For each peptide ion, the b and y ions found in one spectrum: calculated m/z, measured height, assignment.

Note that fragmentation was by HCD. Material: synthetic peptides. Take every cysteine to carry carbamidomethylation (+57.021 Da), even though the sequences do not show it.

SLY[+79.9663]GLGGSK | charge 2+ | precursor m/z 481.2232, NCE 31
761.323(1.00) (y7)
518.293(0.31) (y6)
437.707(0.26) (y8²⁺)
348.188(0.25) (y4)
201.123(0.22) (b2)
291.166(0.08) (y3)
444.153(0.06) (b3)
461.272(0.06) (y5)
234.145(0.05) (y2)
147.113(0.04) (y1)
501.174(0.04) (b4)
874.407(0.03) (y8)

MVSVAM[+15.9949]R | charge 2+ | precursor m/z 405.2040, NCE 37
175.119(1.00) (y1)
579.292(0.93) (y5)
231.116(0.43) (b2)
393.191(0.36) (y3)
492.260(0.14) (y4)
678.360(0.14) (y6)
318.148(0.07) (b3)

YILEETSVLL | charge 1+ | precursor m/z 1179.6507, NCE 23
935.472(1.00) (b8)
1048.556(0.73) (b9)
749.372(0.37) (b6)
836.404(0.31) (b7)
648.324(0.24) (b5)
519.281(0.12) (b4)
903.503(0.06) (y8)
390.239(0.04) (b3)
661.377(0.04) (y6)
790.419(0.04) (y7)
277.155(0.02) (b2)
532.334(0.02) (y5)

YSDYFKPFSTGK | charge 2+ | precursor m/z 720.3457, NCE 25
636.335(1.00) (y6)
638.814(0.69) (y11²⁺)
595.298(0.59) (y10²⁺)
366.130(0.54) (b3)
764.430(0.46) (y7)
911.499(0.38) (y8)
537.785(0.33) (y9²⁺)
251.103(0.24) (b2)
204.134(0.23) (y2)
676.261(0.21) (b5)
1189.589(0.17) (y10)
529.193(0.16) (b4)
305.182(0.14) (y3)
392.214(0.13) (y4)
1074.562(0.13) (y9)
147.113(0.10) (y1)
804.356(0.06) (b6)
1276.621(0.06) (y11)
1236.557(0.05) (b10)
1048.477(0.04) (b8)
1135.510(0.04) (b9)
1293.579(0.04) (b11)
539.282(0.03) (y5)
456.253(0.02) (y8²⁺)
901.409(0.01) (b7)

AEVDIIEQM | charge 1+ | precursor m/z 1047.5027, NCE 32
415.182(1.00) (b4)
201.087(0.61) (b2)
528.266(0.56) (b5)
300.155(0.25) (b3)
278.117(0.13) (y2)
641.350(0.09) (b6)
150.058(0.07) (y1)
407.159(0.03) (y3)
770.393(0.03) (b7)
520.244(0.02) (y4)

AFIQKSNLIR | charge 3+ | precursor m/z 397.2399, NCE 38
602.362(1.00) (y5)
730.457(0.60) (y6)
175.119(0.48) (y1)
288.203(0.23) (y2)
515.330(0.22) (y4)
401.287(0.19) (y3)
858.516(0.17) (y7)
219.113(0.14) (b2)
365.732(0.07) (y6²⁺)
429.761(0.01) (y7²⁺)

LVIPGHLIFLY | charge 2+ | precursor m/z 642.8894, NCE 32
213.160(1.00) (b2)
959.535(0.43) (y8)
182.081(0.38) (y1)
990.614(0.24) (b9)
843.545(0.19) (b8)
1072.619(0.17) (y9)
295.165(0.15) (y2)
730.461(0.15) (b7)
617.377(0.10) (b6)
326.244(0.07) (b3)
805.461(0.05) (y6)
1103.698(0.04) (b10)